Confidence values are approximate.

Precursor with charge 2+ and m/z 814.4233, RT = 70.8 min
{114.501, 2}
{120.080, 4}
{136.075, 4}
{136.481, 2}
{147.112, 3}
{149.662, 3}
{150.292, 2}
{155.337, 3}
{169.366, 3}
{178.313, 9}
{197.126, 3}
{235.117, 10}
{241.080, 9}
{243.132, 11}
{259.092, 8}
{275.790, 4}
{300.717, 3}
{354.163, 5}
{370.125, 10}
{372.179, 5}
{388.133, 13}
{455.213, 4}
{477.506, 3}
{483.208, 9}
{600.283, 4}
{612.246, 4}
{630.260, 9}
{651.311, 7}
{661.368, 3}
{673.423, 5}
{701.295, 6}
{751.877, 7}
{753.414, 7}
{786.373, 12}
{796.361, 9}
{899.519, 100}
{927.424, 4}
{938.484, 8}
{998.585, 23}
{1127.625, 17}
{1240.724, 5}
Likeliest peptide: EEELEVPEGVTVAVK (almost certain, 99%)
Formula: C71H118N16O27 | Backbone bonds with an ion: 7 of 14 | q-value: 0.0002 | Observed mass: 1626.832 Da | Order not shown by the fragments: P7-E8, G9-V14
Fragment assignments:
ion	m/z
y1	147.112
internal VP	197.126
b2-H2O	241.080
internal EL	243.132
b2	259.092
b3-H2O	370.125
b3	388.133
internal EVPE	455.213
b4-H2O	483.208
b5-H2O	612.246
b5	630.260
y7	673.423
y9	899.519
y10	998.585
y11	1127.625
y12	1240.724

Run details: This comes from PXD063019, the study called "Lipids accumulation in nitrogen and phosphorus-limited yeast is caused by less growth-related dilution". Organisms in this study: Yarrowia lipolytica and Rhodotorula toruloides. Sample details: strain: IFO0880; material: cells; method: label-free data-dependent acquisition, Orbitrap Fusion Lumos. Protein cleavage by trypsin. Ions fragmented via HCD.